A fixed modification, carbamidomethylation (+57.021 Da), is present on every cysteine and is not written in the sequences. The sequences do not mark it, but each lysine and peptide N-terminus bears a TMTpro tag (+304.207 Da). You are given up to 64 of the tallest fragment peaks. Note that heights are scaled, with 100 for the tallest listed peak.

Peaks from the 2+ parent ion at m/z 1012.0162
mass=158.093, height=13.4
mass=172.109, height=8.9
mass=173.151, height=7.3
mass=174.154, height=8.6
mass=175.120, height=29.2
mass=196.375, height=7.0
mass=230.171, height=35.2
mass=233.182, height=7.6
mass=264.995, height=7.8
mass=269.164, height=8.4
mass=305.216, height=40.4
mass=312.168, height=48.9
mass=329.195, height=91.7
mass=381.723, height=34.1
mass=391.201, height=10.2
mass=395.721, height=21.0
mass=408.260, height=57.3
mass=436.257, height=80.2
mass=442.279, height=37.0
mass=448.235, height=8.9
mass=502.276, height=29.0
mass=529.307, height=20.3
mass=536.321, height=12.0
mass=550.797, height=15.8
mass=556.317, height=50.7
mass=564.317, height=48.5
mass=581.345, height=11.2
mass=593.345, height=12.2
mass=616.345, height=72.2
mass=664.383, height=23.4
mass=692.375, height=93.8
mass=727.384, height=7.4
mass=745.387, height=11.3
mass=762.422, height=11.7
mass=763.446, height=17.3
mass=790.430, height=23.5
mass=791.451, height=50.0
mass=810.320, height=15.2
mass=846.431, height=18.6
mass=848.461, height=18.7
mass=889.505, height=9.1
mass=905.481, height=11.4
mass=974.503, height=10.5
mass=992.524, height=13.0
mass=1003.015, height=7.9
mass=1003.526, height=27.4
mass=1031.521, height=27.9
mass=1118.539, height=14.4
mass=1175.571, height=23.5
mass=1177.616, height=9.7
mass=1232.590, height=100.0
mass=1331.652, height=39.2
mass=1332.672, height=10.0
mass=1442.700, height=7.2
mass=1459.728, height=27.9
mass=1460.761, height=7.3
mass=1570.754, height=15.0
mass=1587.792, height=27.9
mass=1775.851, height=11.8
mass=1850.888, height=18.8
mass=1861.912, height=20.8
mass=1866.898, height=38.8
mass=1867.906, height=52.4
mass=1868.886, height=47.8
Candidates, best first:
1. MQQVGGSGQTESSLPGR - 99%
Chemical formula: C76[13C]7H140N24[15N]2O30S | Cleavages seen: 15 of 16 | From protein: C-Jun-amino-terminal kinase-interacting protein 3 (Mapk8ip3, Q9ESN9) | Precursor neutral mass: 2022.018 Da
Ion assignments:
  1232.590 y13
  692.375 b3
  329.195 y3
  436.257 b1
  616.345 y6
  408.260 a1
  791.451 b4
  312.168 y3-NH3
  564.317 b2
  305.216 whole tag
  1331.652 y14
  442.279 y4
  175.120 y1
  1031.521 y10
  1459.728 y15
  1587.792 y16
  1175.571 y12
  664.383 a3
  529.307 y5
  848.461 b5
  846.431 y8
  763.446 a4
  1570.754 y16-NH3
  1118.539 y11
  158.093 y1-NH3
  992.524 b7
  536.321 a2
  905.481 b6
  745.387 y7
  974.503 y9
  1177.616 b9
  1003.015 precursor-H2O^2+
  727.384 y7-H2O
  1442.700 y15-NH3

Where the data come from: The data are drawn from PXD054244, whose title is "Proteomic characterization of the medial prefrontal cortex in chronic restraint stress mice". The origin of the sample is Mus musculus. Conditions of this sample: material: medial prefrontal cortex. Protease: trypsin. Data acquired on Orbitrap Fusion Lumos.